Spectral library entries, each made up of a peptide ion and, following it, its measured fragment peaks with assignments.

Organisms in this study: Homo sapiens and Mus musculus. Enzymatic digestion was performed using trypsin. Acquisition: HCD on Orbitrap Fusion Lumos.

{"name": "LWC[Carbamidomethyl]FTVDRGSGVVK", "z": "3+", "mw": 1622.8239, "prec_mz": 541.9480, "data": [[141.102, 24], [147.113, 15, "y1"], [157.097, 1], [159.092, 9, "imm. W"], [170.060, 2], [178.275, 2], [183.149, 6], [185.092, 2], [187.087, 8], [211.144, 5], [226.119, 2], [246.091, 2], [246.182, 8, "y2"], [261.156, 2], [266.162, 2], [272.176, 23, "a2"], [280.112, 6], [284.172, 5], [298.177, 1], [300.171, 17, "b2"], [308.107, 2], [319.123, 1], [347.118, 3], [397.256, 2], [409.155, 2, "internal C[Carbamidomethyl]FT"], [421.724, 1], [428.241, 2], [437.246, 4], [458.765, 2, "y9(2+)"], [460.202, 3, "b3"], [476.767, 9], [485.772, 81], [490.717, 2], [498.579, 5], [504.255, 3, "y13(3+)"], [509.289, 7, "y10(2+)"], [510.341, 2], [526.254, 2], [533.309, 8], [540.252, 2], [574.289, 2], [579.642, 2], [582.823, 22, "y11(2+)"], [617.337, 4], [639.384, 5], [641.015, 7], [647.396, 2], [653.833, 3, "y12-H2O(2+)"], [654.329, 6, "y12-NH3(2+)"], [662.839, 100, "y12(2+)"], [667.680, 1], [673.354, 5], [677.613, 2], [677.862, 2], [679.030, 12], [681.865, 20], [682.116, 31], [682.366, 23], [687.372, 3], [702.427, 3, "y7"], [710.373, 2], [727.377, 2], [738.957, 1], [739.458, 2], [747.368, 2, "y13-NH3(2+)"], [755.878, 28, "y13(2+)"], [767.395, 2], [772.394, 1], [774.403, 2], [786.452, 9], [800.452, 1], [817.447, 3, "y8"], [822.421, 2], [824.429, 3], [831.427, 4], [855.473, 4], [860.448, 2], [871.462, 2], [873.483, 32], [873.968, 2], [883.464, 2], [887.966, 3], [916.522, 2, "y9"], [919.464, 3], [937.512, 3], [944.988, 2], [945.483, 3], [955.525, 2], [970.536, 15], [980.425, 4], [1017.569, 7, "y10"], [1018.554, 4], [1019.542, 2], [1051.498, 3], [1079.494, 11], [1150.567, 3], [1164.638, 3, "y11"], [1178.562, 9], [1265.574, 2], [1364.640, 2]]}
Conf.: 0.99